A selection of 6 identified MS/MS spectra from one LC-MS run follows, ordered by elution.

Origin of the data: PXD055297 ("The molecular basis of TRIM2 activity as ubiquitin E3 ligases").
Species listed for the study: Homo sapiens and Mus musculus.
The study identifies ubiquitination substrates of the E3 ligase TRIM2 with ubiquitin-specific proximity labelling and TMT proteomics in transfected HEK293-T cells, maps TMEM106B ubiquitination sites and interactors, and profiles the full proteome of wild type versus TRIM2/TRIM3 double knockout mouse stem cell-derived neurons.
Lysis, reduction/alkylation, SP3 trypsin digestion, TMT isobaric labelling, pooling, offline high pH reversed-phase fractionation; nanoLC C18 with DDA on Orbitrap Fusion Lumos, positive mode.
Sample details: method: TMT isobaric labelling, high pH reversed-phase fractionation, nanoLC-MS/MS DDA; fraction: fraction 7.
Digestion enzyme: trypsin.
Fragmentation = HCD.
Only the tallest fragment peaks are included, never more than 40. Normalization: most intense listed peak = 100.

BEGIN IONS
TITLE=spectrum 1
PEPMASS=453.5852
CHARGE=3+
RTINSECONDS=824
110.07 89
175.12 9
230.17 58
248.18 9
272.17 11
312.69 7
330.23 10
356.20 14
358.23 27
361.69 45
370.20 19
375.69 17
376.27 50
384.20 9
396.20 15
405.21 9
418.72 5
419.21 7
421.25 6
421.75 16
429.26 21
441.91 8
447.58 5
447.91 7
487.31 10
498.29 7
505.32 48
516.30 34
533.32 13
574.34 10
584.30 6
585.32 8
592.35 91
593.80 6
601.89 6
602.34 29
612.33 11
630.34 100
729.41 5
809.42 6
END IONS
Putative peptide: (tmt)-QASNHSEK(tmt) [0.99]
Theoretical neutral mass: 1357.7356 Da | Share of listed intensity explained: 77% | Order not shown by the fragments: none
Peaks accounted for:
* 110.07 = Imm-H
* 230.17 = tag ion
* 330.23 = a1
* 356.20 = y4-H2O^2
* 358.23 = b1
* 375.69 = b5-NH3^2
* 376.27 = y1
* 384.20 = b5^2
* 418.72 = b6-H2O^2
* 419.21 = b6-NH3^2
* 429.26 = b2
* 447.58 = p-H2O^3
* 447.91 = p-NH3^3
* 487.31 = y2-H2O
* 498.29 = b3-H2O
* 505.32 = y2
* 516.30 = b3
* 574.34 = y3-H2O
* 592.35 = y3
* 602.34 = a4
* 612.33 = b4-H2O
* 630.34 = b4
* 729.41 = y4

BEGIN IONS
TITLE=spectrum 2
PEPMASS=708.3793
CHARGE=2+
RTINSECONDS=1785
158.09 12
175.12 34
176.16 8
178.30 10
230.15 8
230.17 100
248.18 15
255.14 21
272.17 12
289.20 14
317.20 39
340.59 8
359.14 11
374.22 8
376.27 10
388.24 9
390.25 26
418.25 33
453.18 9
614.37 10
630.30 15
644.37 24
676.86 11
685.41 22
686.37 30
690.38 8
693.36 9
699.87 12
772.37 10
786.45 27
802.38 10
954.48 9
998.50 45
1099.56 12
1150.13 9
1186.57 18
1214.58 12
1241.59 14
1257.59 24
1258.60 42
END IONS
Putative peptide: (tmt)-STPVATPC(cam)TPR [0.99]
Theoretical neutral mass: 1414.7441 Da | Share of listed intensity explained: 60% | Order not shown by the fragments: P3-V4, P7-T9
Peaks accounted for:
* 158.09 = y1-NH3
* 175.12 = y1
* 230.17 = tag ion
* 255.14 = y2-NH3
* 272.17 = y2
* 289.20 = a1
* 317.20 = b1
* 359.14 = int(TPC(cam))
* 390.25 = a2
* 418.25 = b2
* 614.37 = b4
* 630.30 = y5
* 685.41 = b5
* 699.87 = p-NH3^2
* 786.45 = b6
* 802.38 = y7
* 998.50 = y9
* 1099.56 = y10

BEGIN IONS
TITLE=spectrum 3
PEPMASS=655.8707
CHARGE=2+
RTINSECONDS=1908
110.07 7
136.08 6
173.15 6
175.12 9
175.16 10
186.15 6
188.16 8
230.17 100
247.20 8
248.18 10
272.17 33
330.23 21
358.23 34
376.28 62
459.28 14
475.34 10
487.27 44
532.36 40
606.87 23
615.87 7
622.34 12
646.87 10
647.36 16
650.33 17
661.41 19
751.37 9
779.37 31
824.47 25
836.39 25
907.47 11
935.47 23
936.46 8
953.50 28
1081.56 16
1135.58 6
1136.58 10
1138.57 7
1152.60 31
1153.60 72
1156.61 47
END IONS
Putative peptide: (tmt)-QEYEGVK(tmt) [0.99]
Theoretical neutral mass: 1309.7284 Da | Share of listed intensity explained: 59% | Order not shown by the fragments: none
Peaks accounted for:
* 136.08 = Imm-Y
* 230.17 = tag ion
* 330.23 = a1
* 358.23 = b1
* 376.28 = y1
* 459.28 = a2
* 475.34 = y2
* 487.27 = b2
* 532.36 = y3
* 622.34 = a3
* 646.87 = p-H2O^2
* 647.36 = p-NH3^2
* 650.33 = b3
* 661.41 = y4
* 779.37 = b4
* 824.47 = y5
* 836.39 = b5
* 907.47 = a6
* 935.47 = b6

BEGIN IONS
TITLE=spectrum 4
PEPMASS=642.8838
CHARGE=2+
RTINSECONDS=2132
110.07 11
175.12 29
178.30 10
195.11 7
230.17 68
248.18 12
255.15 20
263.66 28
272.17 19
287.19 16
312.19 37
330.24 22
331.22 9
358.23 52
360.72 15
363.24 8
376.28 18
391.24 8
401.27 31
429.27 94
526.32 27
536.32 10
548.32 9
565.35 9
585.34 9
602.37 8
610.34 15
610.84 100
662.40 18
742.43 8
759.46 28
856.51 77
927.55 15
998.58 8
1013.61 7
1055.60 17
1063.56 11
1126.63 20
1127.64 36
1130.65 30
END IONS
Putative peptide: (tmt)-GAAPPPPPVPR [0.99]
Theoretical neutral mass: 1283.7553 Da | Share of listed intensity explained: 60% | Order not shown by the fragments: P7-V9
Peaks accounted for:
* 175.12 = y1
* 195.11 = int(PP)
* 230.17 = tag ion
* 255.15 = y2-NH3
* 272.17 = y2
* 287.19 = b1
* 330.24 = a2
* 358.23 = b2
* 391.24 = int(PPPV)
* 401.27 = a3
* 429.27 = b3
* 526.32 = b4
* 548.32 = y5-NH3
* 565.35 = y5
* 585.34 = int(PPPPPV)
* 662.40 = y6
* 742.43 = y7-NH3
* 759.46 = y7
* 856.51 = y8
* 927.55 = y9
* 998.58 = y10
* 1013.61 = b9

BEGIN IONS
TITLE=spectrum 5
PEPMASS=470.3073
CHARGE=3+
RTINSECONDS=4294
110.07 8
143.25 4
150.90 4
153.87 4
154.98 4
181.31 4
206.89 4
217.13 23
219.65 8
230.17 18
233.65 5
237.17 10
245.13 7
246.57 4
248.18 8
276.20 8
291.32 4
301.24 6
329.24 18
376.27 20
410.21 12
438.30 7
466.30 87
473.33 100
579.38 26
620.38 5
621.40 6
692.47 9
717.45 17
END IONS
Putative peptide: (tmt)-VHILPFPK(tmt) [0.99]
Theoretical neutral mass: 1407.9008 Da | Share of listed intensity explained: 82% | Order not shown by the fragments: P5-F6
Peaks accounted for:
* 110.07 = Imm-H
* 217.13 = int(PF-CO)
* 230.17 = tag ion
* 233.65 = b2^2
* 237.17 = y2^2
* 245.13 = int(PF)
* 301.24 = a1
* 329.24 = b1
* 376.27 = y1
* 438.30 = a2
* 466.30 = b2
* 473.33 = y2
* 579.38 = b3
* 692.47 = b4
* 717.45 = y4

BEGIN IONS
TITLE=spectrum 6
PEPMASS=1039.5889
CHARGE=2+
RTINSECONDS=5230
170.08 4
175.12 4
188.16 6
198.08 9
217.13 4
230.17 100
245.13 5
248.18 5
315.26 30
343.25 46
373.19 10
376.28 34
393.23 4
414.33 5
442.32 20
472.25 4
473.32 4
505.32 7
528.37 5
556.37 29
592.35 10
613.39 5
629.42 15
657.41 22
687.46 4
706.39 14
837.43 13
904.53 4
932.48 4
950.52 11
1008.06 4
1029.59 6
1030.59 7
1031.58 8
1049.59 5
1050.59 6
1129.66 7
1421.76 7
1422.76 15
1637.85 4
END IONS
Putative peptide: (tmt)-IVNTPFQVLMNSEK(tmt) [0.99]
Theoretical neutral mass: 2077.1647 Da | Share of listed intensity explained: 84% | Order not shown by the fragments: P5-Q7
Peaks accounted for:
* 217.13 = int(PF-CO)
* 230.17 = tag ion
* 245.13 = int(PF)
* 315.26 = a1
* 343.25 = b1
* 373.19 = int(PFQ)
* 376.28 = y1
* 414.33 = a2
* 442.32 = b2
* 472.25 = int(PFQV)
* 505.32 = y2
* 528.37 = a3
* 556.37 = b3
* 592.35 = y3
* 629.42 = a4
* 657.41 = b4
* 706.39 = y4
* 837.43 = y5
* 950.52 = y6
* 1029.59 = b7
* 1030.59 = p-H2O^2
* 1031.58 = y7-H2O
* 1049.59 = y7
* 1050.59 = y7 M+1
* 1421.76 = y10